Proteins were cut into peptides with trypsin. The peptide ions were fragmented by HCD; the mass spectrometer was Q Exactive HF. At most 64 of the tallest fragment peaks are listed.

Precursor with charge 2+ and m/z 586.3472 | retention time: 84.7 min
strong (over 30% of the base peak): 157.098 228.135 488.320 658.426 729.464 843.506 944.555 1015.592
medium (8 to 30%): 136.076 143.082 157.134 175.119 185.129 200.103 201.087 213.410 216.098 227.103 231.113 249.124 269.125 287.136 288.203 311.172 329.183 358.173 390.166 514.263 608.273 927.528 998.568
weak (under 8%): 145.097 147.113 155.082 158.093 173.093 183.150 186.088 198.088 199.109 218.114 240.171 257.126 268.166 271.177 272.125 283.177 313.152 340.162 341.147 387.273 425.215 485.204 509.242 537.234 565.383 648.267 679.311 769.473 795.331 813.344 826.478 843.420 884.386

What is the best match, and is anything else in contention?
(carb)-LATNAAVTVLR, probable

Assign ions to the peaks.
157.098 b(1)+; 658.426 y(6)+; 228.135 b(2)+; 729.464 y(7)+; 488.320 y(4)+; 843.506 y(8)+; 944.555 y(9)+; 1015.592 y(10)+; 175.119 y(1)+; 514.263 b(5)+; 216.098 internal-TN; 311.172 b(3)-H2O+; 288.203 y(2)+; 287.136 internal-ATN; 329.183 b(3)+; 998.568 y(10)-NH3+; 358.173 internal-ATNA; 927.528 y(9)-NH3+; 269.125 internal-ATN-H2O; 143.082 internal-AA; 271.177 y(2)-NH3+; 198.088 internal-TN-H2O; 173.093 internal-AT; 387.273 y(3)+; 425.215 b(4)-H2O+; 158.093 y(1)-NH3+; 145.097 internal-AT-CO; 155.082 internal-AT-H2O; 826.478 y(8)-NH3+; 186.088 internal-NA; 257.126 internal-NAA

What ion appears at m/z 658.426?
The peak at m/z 658.426 is assigned to y(6)+, which represents the last 6 residues (AVTVLR), charge 1+.